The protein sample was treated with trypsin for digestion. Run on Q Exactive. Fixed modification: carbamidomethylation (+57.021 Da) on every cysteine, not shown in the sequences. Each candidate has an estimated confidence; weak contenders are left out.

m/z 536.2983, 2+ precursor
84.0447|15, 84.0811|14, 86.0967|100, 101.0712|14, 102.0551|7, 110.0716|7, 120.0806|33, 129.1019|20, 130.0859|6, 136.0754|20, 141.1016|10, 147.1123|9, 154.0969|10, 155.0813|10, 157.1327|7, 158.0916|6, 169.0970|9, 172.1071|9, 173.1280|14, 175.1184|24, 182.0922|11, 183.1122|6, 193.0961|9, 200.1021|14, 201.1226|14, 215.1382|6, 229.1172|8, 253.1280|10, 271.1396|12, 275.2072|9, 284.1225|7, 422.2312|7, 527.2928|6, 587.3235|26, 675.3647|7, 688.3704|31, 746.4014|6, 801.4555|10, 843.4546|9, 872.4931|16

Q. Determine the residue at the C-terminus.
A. That is arginine (R).

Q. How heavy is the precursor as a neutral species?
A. Take the m/z, subtract 1.00728, multiply what remains by 2, and you get 1070.582 Da.

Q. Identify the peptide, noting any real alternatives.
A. QAALTGGGQLR
Conf.: 99%

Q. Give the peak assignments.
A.
- 84.0447: immonium Q-17
- 86.0967: immonium L/I
- 101.0712: a1
- 158.0916: y1-17
- 172.1071: a2
- 175.1184: y1
- 182.0922: b2-18
- 200.1021: b2
- 215.1382: int(LT)
- 253.1280: b3-18
- 271.1396: b3
- 527.2928: precursor-18^2
- 587.3235: y6
- 688.3704: y7
- 801.4555: y8
- 872.4931: y9

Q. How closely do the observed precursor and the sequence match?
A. Since the calculated m/z is 536.2989, the error works out to -1.1 ppm.

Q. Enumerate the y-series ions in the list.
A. y1, y6, y7, y8 and y9.

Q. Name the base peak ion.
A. Peak at m/z 86.0967, assigned immonium L/I: the immonium ion of leucine or isoleucine.

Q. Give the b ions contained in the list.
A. b2 and b3.